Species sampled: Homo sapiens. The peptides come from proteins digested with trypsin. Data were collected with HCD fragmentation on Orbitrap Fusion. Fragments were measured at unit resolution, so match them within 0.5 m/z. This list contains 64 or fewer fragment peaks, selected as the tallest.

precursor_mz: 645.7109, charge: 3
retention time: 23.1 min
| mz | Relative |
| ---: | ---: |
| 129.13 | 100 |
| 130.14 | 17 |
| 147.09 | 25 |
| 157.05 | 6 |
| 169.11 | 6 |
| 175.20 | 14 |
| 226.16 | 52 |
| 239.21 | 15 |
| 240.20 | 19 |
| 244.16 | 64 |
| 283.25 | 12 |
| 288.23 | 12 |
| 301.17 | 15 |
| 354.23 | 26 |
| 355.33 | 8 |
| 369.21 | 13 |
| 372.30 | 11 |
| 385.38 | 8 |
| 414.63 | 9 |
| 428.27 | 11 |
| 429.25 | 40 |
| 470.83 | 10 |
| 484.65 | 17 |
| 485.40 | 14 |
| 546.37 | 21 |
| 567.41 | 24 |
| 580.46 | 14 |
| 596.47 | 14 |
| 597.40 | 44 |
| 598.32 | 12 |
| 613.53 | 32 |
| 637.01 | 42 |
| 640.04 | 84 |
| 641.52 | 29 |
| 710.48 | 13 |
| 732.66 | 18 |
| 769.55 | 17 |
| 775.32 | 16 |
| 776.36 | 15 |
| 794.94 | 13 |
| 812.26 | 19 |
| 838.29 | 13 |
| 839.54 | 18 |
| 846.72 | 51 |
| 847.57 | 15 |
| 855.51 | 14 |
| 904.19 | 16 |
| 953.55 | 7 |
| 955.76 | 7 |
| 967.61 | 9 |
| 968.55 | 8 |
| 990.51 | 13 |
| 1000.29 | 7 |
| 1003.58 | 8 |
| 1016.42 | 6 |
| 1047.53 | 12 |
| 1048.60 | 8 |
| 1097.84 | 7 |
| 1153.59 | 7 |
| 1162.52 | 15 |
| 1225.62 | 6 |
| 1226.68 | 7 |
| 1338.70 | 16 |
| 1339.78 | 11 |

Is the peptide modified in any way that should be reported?
The answer is no.

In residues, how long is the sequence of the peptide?
Number of residues: 16.

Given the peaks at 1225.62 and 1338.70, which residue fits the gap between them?
The gap is 113.08, which matches leucine or isoleucine (L/I), residue mass 113.08.

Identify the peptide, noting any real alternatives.
RPNFKPDIQEIPKKPK
Reliability: 0.99

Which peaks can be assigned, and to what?
129.13 a1 or y1-H2O; 147.09 y1; 226.16 a2 or y2-H2O; 244.16 y2; 354.23 y3-H2O; 355.33 y3-H2O iso1; 372.30 y3; 428.27 b7 2+; 484.65 b8 2+ or y8 2+; 580.46 y5-NH3; 597.40 y5; 613.53 b10 2+; 640.04 p-H2O 3+; 710.48 y6; 839.54 y7; 846.72 b14 2+; 855.51 b7; 967.61 y8; 1225.62 b10; 1338.70 b11; 1339.78 b11 iso1